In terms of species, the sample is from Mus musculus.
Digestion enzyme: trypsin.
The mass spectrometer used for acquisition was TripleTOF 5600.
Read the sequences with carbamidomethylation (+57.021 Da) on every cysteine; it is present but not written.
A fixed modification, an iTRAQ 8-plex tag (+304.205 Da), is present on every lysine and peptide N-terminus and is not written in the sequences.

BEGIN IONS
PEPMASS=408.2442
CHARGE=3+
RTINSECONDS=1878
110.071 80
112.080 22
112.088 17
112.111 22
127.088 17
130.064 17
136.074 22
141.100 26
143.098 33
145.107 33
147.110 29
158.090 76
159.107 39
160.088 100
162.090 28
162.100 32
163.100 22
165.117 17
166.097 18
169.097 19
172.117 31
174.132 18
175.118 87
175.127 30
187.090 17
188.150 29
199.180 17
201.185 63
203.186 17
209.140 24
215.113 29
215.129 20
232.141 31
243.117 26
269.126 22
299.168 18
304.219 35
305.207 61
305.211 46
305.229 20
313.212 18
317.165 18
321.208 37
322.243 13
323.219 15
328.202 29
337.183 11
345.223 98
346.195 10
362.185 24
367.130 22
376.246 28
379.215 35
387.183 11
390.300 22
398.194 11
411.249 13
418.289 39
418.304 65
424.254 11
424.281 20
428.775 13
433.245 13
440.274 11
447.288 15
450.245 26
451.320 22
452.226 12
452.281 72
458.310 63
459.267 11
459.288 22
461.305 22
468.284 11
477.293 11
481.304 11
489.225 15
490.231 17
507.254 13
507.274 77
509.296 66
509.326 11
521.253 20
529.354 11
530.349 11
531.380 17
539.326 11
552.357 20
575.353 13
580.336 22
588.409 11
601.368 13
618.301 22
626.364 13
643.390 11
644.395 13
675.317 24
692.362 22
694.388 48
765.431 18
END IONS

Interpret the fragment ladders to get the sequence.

The neutral mass of the precursor (m/z 408.2442, 3+) is 1221.711 Da.

y-ion ladder, read starting at the C-terminus, from H2O plus a proton (19.018):
y1 175.118: +156.100 = R
y2 232.141: +57.023 = G
y3 379.215: +147.074 = F
y4 450.245: +71.030 = A
y5 507.274: +57.029 = G
y7 692.362: +185.088 = possibly A + N, or G + Q
From the last y ion to the whole peptide (MH+): 530.36 = perhaps L/I + L/I, after taking off the terminal +304.21

We read the b series from the N-terminus, starting from a proton (1.007):
b1 418.304: +417.297 = L/I with the terminal +304.21
b2 531.380: +113.076 = L/I
b3 588.409: +57.029 = G

Across the two ladders, b 588.409 to the complement of y 507.274: 128.04 = Q

The peptide LLGQGAFGR is the match, with a theoretical mass of 1221.714 Da. Telling L from I takes more than these masses.

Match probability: 99%
Peak assignments: 175.118 is y(1) +R, 232.141 is y(2) +G, 379.215 is y(3) +F, 450.245 is y(4) +A, 507.274 is y(5) +G, 692.362 is y(7) +GQ, 418.304 is b(1) +L, 531.380 is b(2) +L, 588.409 is b(3) +G, 158.090 is y(1)-NH3, 215.113 is y(2)-NH3, 362.185 is y(3)-NH3, 490.231 is y(5)-NH3, 618.301 is y(6)-NH3, 675.317 is y(7)-NH3, 390.300 is a(1), 112.088 is immonium R-NH3